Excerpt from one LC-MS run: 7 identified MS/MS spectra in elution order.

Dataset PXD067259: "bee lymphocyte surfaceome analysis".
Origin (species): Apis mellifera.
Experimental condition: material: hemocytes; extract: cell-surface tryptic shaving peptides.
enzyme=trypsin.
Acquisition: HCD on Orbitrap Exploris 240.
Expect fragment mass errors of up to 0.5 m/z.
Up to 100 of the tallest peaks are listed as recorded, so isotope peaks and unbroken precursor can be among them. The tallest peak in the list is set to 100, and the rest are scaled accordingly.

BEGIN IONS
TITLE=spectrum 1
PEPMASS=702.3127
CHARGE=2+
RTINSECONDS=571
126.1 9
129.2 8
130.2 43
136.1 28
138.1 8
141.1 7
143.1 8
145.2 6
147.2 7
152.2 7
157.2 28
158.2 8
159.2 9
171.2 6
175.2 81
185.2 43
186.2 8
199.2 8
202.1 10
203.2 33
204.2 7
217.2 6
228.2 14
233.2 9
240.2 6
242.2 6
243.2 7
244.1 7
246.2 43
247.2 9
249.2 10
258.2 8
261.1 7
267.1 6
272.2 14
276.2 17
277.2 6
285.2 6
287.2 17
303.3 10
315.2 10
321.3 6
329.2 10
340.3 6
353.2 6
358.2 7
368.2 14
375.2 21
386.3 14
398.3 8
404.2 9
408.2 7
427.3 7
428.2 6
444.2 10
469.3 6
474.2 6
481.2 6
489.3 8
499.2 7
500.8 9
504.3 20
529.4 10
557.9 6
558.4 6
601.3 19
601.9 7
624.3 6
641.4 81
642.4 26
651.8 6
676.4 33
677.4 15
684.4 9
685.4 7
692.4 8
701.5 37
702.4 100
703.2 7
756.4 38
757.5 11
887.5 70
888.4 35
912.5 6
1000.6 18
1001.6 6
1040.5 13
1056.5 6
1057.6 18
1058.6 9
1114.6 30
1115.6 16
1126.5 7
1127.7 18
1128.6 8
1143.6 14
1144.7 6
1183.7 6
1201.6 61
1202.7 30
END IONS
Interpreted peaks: 246.2 y2, 375.2 y3, 504.3 y4, 641.4 y5, 756.4 y6, 887.5 y7, 444.2 y7^2, 1000.6 y8, 500.8 y8^2, 1057.6 y9, 529.4 y9^2, 1114.6 y10, 557.9 y10^2, 1201.6 y11, 601.3 y11^2, 651.8 y12^2, 203.2 b2, 404.2 b5, 157.2 y1-H2O, 228.2 y2-H2O, 358.2 y3-NH3, 624.3 y5-NH3, 1040.5 y9-NH3, 1183.7 y11-H2O, 185.2 b2-H2O, 272.2 b3-H2O, 329.2 b4-H2O, 386.3 b5-H2O, 499.2 b6-H2O, 489.3 a6, 175.2 y1 or a2, 642.4 y5+i, 757.5 y6+i, 888.4 y7+i, 1058.6 y9+i, 1115.6 y10+i, 1202.7 y11+i
Ranking:
1. TTSGGIMDHEEAR (very strong)
Calculated mass: 1402.6147 Da | Residues whose order the peaks leave open: A12-R13

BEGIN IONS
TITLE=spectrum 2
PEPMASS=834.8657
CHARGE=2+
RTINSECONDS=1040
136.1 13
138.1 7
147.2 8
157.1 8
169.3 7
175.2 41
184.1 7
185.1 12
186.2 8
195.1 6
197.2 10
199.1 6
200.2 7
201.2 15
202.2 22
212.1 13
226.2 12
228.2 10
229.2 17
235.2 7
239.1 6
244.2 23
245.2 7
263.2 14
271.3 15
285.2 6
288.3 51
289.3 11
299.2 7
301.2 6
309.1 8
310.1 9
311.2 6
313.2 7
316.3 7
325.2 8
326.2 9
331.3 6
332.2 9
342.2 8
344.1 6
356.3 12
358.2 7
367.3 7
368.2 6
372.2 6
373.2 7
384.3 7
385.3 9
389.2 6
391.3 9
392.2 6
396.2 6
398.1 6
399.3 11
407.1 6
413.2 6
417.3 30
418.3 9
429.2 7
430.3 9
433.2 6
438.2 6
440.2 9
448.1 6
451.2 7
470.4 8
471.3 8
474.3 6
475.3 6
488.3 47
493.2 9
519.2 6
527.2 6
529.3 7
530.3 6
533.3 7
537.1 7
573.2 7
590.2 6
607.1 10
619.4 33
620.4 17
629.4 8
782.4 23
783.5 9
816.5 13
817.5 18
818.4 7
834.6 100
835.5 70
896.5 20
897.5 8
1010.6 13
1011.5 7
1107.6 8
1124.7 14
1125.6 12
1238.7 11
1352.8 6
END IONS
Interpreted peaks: 175.2 y1, 417.3 y3, 488.3 y4, 619.4 y5, 782.4 y6, 896.5 y7, 1010.6 y8, 1124.7 y9, 1238.7 y10, 1352.8 y11, 202.2 b2, 316.3 b3, 430.3 b4, 157.1 y1-H2O, 271.3 y2-NH3, 399.3 y3-H2O, 470.4 y4-H2O, 471.3 y4-NH3, 1107.6 y9-NH3, 184.1 b2-H2O, 185.1 b2-NH3, 299.2 b3-NH3, 413.2 b4-NH3, 288.3 y2 or a3, 136.1 imm(Y), 418.3 y3+i, 620.4 y5+i, 783.5 y6+i, 897.5 y7+i, 1011.5 y8+i, 1125.6 y9+i
Ranking:
1. SNNNNNNNYMAEIR via the M+1 peak (very strong)
Calculated mass: 1666.7118 Da | Residues whose order the peaks leave open: S1-N2, E12-I13

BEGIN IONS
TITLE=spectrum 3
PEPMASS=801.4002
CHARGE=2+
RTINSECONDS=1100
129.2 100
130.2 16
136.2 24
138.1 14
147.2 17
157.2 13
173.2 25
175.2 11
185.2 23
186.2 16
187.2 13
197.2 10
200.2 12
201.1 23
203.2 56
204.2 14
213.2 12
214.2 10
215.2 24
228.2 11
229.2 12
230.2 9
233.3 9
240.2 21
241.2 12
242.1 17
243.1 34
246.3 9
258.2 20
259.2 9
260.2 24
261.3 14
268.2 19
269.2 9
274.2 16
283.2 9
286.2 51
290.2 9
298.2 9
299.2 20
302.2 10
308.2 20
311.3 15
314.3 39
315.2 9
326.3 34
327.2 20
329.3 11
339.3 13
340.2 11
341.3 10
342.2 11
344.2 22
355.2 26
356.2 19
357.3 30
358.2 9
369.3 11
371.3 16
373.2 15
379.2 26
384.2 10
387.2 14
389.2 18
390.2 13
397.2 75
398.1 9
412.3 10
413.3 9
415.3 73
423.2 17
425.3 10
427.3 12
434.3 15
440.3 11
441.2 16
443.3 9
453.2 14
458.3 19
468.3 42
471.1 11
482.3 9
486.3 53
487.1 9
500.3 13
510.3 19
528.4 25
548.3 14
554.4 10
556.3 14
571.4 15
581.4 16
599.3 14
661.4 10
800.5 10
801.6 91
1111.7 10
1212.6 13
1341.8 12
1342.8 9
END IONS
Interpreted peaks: 147.2 y1, 246.3 y2, 434.3 y4, 548.3 y5, 661.4 y6, 1111.7 y10, 556.3 y10^2, 1212.6 y11, 1341.8 y12, 260.2 b2, 389.2 b3, 129.2 y1-H2O, 228.2 y2-H2O, 242.1 b2-H2O, 243.1 b2-NH3, 371.3 b3-H2O, 136.2 imm(Y), 1342.8 y12+i
Ranking:
1. MKETAESYLNTSVK via the M+1 peak (strong)
Calculated mass: 1599.7814 Da | Residues whose order the peaks leave open: M1-K2, A5-Y8, T11-S12

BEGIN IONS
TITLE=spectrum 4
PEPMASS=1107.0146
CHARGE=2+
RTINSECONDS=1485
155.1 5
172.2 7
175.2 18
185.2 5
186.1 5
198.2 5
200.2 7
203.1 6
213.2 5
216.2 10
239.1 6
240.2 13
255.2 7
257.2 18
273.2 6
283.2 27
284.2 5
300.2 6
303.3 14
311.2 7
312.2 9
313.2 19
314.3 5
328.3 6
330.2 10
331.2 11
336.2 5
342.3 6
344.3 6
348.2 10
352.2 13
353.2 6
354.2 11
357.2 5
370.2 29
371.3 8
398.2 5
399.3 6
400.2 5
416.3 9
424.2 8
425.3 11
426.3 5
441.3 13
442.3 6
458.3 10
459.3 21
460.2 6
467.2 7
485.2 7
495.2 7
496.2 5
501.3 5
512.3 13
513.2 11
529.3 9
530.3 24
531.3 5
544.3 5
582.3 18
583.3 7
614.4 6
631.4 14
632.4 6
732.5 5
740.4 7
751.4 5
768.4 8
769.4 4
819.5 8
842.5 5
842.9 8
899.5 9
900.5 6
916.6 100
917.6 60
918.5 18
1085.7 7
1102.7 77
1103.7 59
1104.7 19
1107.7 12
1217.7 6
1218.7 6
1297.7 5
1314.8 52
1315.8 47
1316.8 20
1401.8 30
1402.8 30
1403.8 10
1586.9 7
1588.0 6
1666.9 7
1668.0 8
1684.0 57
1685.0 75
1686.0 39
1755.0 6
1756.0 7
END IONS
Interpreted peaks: 416.3 y3, 544.3 y4, 631.4 y5, 732.5 y6, 819.5 y7, 916.6 y8, 1102.7 y9, 1217.7 y10, 1314.8 y11, 1401.8 y12, 1586.9 y14, 1684.0 y15, 842.5 y15^2, 1755.0 y16, 203.1 b2, 331.2 b3, 459.3 b4, 530.3 b5, 899.5 b9, 399.3 y3-NH3, 614.4 y5-NH3, 1085.7 y9-NH3, 1666.9 y15-NH3, 185.2 b2-H2O, 186.1 b2-NH3, 313.2 b3-H2O, 441.3 b4-H2O, 512.3 b5-H2O, 175.2 y1 or a2, 303.3 y2 or a3, 460.2 b4+i, 531.3 b5+i, 632.4 y5+i, 900.5 b9+i, 917.6 y8+i, 1103.7 y9+i, 1315.8 y11+i, 1402.8 y12+i, 1588.0 y14+i, 1668.0 y15-NH3+i, 1756.0 y16+i
Ranking:
1. N(+0.98)SQQAPGQSPDWPSTSQIQR (strong)
2. NSQQ(+0.98)APGQSPDWPSTSQIQR (very weak)
The fragments leave the site open.
Calculated mass: 2212.0145 Da | Residues whose order the peaks leave open: N1-S2, G7-Q8, I18-R20

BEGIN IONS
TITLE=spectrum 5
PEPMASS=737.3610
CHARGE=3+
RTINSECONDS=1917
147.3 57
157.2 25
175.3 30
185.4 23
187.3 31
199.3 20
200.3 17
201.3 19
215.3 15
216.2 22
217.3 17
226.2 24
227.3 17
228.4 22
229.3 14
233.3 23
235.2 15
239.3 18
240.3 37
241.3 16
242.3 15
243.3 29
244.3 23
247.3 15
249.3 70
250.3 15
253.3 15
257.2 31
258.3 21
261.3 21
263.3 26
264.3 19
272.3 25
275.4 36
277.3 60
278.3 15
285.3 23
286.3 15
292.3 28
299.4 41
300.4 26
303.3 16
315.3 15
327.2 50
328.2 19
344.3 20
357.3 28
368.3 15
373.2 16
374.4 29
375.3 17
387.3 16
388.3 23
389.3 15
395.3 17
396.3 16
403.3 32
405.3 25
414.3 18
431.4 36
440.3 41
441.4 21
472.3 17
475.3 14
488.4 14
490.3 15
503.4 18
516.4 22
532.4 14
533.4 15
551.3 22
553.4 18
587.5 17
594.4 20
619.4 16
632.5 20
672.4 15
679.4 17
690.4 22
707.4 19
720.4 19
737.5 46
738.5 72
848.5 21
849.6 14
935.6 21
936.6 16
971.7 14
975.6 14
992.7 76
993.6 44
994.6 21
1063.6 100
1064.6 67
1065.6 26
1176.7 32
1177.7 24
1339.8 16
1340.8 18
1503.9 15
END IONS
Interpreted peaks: 147.3 y1, 275.4 y2, 374.4 y3, 503.4 y4, 632.5 y5, 848.5 y7, 935.6 y8, 992.7 y9, 1063.6 y10, 532.4 y10^2, 1176.7 y11, 1339.8 y12, 175.3 b2, 303.3 b3, 431.4 b4, 594.4 b5, 707.4 b6, 257.2 y2-H2O, 157.2 b2-H2O, 285.3 b3-H2O, 414.3 b4-NH3, 679.4 a6 or y17^3, 849.6 y7+i, 993.6 y9+i, 1064.6 y10+i, 1177.7 y11+i
Ranking:
1. SSQQYIYYIAGSSEEEVKK via the M+1 peak (very strong)
Calculated mass: 2208.0586 Da | Residues whose order the peaks leave open: S13-E14

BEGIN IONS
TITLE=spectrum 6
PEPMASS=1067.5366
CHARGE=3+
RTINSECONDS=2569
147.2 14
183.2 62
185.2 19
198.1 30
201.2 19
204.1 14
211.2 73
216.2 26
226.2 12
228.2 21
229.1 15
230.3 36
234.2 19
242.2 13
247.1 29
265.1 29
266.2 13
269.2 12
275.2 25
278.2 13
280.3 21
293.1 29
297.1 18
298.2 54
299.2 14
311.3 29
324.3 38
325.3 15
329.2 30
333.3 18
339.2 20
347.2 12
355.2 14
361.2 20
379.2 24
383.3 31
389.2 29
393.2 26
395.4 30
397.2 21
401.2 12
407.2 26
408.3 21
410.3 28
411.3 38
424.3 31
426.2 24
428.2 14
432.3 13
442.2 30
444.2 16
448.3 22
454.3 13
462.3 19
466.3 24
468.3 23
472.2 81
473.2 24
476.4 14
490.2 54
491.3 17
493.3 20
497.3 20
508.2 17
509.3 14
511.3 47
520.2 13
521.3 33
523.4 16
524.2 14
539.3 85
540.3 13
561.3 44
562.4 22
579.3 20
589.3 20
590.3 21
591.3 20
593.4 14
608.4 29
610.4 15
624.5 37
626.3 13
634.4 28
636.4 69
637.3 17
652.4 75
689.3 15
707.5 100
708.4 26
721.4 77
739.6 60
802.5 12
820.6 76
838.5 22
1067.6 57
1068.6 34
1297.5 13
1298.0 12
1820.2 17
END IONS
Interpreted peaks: 147.2 y1, 234.2 y2, 333.3 y3, 432.3 y4, 838.5 y16^2, 1297.5 y25^2, 293.1 b2, 407.2 b3, 508.2 b4, 216.2 y2-H2O, 275.2 b2-H2O, 389.2 b3-H2O, 490.2 b4-H2O, 589.3 b5-H2O, 590.3 b5-NH3, 265.1 a2, 379.2 a3, 579.3 a5, 491.3 b4-H2O+i
Ranking:
1. EYNTVPIIAESYGSGSTNFNERPAVAVVSK via the M+1 peak (strong)
Calculated mass: 3198.5833 Da | Residues whose order the peaks leave open: E1-Y2, P6-S14, G15-A26

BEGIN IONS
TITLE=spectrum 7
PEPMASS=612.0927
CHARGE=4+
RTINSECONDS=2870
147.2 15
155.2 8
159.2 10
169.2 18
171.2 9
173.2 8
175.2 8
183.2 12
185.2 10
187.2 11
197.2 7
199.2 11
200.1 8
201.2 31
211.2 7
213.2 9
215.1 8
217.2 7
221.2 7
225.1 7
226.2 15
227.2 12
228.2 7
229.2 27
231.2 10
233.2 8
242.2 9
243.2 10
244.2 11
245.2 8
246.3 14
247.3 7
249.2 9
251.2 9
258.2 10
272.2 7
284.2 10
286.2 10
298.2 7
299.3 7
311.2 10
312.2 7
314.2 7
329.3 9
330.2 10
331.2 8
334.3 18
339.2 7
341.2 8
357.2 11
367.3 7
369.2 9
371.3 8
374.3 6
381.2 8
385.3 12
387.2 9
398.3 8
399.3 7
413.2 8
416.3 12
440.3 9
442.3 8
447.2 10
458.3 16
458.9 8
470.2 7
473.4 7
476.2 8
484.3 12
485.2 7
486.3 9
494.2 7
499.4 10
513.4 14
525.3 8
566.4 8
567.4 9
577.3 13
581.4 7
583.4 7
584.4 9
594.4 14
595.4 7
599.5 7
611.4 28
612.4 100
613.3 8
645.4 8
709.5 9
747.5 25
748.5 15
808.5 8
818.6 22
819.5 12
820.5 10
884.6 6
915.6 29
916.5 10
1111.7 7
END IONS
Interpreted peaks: 147.2 y1, 246.3 y2, 476.2 y4, 577.3 y5, 747.5 y7, 374.3 y7^2, 818.6 y8, 915.6 y9, 229.2 b2, 330.2 b3, 387.2 b4, 486.3 b5, 599.5 b6, 1111.7 b11, 211.2 b2-H2O, 581.4 b6-H2O, 709.5 b7-H2O, 201.2 a2, 748.5 y7+i, 819.5 y8+i, 916.5 y9+i
Ranking:
1. VETGVLKPGMVVTFAPAGLTTEVK via the M+1 peak (very strong)
Calculated mass: 2443.3396 Da | Residues whose order the peaks leave open: V1-E2, K7-V11, V12-A15, G18-L19, T21-E22